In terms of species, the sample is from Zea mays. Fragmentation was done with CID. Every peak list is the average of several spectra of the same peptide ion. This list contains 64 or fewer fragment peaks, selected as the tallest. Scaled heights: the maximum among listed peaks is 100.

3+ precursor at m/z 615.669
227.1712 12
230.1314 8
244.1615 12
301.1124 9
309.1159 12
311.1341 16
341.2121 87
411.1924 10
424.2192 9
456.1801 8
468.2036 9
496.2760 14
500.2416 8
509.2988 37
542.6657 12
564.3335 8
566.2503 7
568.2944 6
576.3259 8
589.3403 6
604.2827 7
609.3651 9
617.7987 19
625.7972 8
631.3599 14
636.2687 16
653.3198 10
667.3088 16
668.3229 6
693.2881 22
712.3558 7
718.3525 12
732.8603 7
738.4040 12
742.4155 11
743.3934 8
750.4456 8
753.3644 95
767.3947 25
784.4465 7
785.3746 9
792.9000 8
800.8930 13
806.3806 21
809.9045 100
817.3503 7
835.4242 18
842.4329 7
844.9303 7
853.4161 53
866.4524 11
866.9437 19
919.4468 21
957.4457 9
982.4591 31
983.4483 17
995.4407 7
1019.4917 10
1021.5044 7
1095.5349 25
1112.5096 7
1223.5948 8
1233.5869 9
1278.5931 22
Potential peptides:
1. LILATTHLESPC[Carbamidomethyl]PAPPK | 99%
Chemical formula: C83H137N21O24S | Theoretical neutral mass: 1843.9866 Da | Intensity explained: 51% | Bond coverage: 10 of 16 | Residues the ladder does not order: A4-T5, T6-H7, S10-C12, P13-A14, P16-K17
Explained peaks:
244.1615 → y2+
341.2121 → y3+
509.2988 → y5+
853.4161 → y8+
982.4591 → y9+
1095.5349 → y10+
667.3088 → y12++
753.3644 → y14++
809.9045 → y15++
866.4524 → y16++
227.1712 → b2+
750.4456 → b7+
800.8930 → y15-H2O++
411.1924 → int ATTH
866.9437 → y16++ isotope
983.4483 → y9+ isotope